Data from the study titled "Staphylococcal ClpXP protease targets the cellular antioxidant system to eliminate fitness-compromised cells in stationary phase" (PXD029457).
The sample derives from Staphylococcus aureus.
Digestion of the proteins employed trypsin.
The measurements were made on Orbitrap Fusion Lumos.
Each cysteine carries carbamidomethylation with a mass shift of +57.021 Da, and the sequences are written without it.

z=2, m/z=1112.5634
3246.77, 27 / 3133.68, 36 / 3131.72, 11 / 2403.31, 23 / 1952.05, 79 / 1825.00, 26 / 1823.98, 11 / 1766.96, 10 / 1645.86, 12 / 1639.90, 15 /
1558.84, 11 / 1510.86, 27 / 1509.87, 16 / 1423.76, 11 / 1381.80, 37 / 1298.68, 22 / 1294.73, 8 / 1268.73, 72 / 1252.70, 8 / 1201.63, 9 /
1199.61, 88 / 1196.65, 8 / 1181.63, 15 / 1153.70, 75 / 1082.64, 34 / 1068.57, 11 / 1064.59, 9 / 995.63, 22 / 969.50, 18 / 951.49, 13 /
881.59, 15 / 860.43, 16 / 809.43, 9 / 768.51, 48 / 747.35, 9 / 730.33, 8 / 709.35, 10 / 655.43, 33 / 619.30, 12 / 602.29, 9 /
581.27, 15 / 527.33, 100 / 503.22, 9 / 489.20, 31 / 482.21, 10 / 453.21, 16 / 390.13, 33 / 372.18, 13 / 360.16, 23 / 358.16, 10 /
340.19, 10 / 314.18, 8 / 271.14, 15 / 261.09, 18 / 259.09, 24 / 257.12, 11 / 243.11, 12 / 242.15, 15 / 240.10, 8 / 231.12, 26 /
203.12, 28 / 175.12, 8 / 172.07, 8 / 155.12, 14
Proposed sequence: FSSAWSFLVPEILQIDEDK, probability 90%
Modified residues: none | Mass error: +1.0 ppm | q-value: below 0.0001 | Species: Staphylococcus aureus | Neutral mass: 2223.112 Da | Order taken from the database: F1-W5, F7-L8, P10-I12, I15-K19
Interpreted peaks:
619.30 → y5
747.35 → y6
860.43 → y7
1199.61 → y10
1298.68 → y11
1558.84 → y13
1645.86 → y14
730.33 → y6-NH3